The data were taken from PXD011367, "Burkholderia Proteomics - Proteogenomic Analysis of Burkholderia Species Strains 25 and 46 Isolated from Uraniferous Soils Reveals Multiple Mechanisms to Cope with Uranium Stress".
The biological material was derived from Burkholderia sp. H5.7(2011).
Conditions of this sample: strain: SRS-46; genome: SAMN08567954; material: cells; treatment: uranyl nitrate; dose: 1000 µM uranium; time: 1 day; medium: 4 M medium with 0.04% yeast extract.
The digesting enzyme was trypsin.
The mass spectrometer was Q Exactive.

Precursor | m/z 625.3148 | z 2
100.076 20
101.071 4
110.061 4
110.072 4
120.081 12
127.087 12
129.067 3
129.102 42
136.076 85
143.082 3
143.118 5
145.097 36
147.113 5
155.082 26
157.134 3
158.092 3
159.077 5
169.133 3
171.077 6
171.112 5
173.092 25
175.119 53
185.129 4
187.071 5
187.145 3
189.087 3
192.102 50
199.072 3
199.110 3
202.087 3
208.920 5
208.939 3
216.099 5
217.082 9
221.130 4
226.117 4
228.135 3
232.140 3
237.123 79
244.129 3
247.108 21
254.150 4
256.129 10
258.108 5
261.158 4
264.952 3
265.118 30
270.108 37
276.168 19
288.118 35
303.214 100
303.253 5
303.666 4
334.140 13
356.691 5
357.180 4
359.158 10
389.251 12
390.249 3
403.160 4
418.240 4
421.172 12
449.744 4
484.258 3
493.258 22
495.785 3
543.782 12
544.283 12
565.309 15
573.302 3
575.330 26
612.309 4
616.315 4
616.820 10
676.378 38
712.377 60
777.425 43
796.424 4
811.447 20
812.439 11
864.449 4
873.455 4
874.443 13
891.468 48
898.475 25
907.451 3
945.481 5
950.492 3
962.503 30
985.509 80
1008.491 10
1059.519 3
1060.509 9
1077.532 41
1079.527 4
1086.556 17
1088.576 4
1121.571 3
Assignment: YTSSVFFDKR
Match confidence: very high, 99%
PTMs: none | Error: +0.9 ppm | Intensity explained: 46% | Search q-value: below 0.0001 | Measured neutral mass: 1248.615 Da | Order not shown by the fragments: none
Marked peaks: imm F at 120.081, imm Y at 136.076, y1-NH3 at 158.092, int(TS-H2O) at 171.077, y1 at 175.119, int(TS) at 189.087, a2 at 237.123, int(DK) at 244.129, b2-H2O at 247.108, b2 at 265.118, y2 at 303.214, b3-H2O at 334.140, y5²⁺ at 356.691, y3 at 418.240, b4-H2O at 421.172, y7²⁺ at 449.744, y8²⁺ at 493.258, y9²⁺ at 543.782, y9²⁺ isotope at 544.283, y4 at 565.309, y5 at 712.377, y6 at 811.447, y7 at 898.475, y8 at 985.509, y9 at 1086.556